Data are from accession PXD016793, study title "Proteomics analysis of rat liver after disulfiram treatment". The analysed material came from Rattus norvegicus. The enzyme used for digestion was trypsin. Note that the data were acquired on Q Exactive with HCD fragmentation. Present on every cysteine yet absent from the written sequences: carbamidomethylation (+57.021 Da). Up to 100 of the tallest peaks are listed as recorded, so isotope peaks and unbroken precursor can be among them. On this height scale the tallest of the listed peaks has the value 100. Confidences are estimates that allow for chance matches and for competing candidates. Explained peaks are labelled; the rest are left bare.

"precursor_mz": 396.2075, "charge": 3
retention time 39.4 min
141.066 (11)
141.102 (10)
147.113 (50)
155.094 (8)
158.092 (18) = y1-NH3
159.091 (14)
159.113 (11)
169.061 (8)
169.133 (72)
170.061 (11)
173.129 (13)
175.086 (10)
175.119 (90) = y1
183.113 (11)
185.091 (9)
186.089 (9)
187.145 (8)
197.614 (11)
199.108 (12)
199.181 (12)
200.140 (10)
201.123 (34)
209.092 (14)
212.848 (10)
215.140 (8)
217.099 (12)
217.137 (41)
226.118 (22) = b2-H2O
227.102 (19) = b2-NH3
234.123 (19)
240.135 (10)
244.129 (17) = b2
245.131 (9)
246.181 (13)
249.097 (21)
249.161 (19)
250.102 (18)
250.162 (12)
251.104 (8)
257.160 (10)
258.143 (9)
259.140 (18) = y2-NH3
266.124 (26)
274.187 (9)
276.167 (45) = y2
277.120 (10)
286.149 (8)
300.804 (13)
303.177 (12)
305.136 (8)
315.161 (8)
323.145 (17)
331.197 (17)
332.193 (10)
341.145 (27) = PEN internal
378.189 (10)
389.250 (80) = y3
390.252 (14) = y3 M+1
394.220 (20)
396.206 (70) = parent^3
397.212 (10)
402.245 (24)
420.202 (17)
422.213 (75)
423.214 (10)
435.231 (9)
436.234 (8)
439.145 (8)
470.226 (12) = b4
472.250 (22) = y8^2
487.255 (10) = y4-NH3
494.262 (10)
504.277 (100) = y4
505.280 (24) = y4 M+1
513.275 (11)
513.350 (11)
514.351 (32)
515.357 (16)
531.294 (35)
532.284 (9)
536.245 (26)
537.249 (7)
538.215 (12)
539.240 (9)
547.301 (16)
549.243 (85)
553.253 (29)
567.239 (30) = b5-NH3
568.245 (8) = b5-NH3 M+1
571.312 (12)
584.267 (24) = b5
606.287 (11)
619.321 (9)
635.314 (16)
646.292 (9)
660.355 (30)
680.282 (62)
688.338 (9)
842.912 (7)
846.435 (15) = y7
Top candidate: DKPENVDITR
Conf.: secure, 99%
Chemical formula: C49H83N15O19
Theoretical neutral mass: 1185.5990 Da
Precursor error: +1.4 ppm
Share of listed intensity explained: 33%
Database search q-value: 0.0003
Neutral mass: 1185.601 Da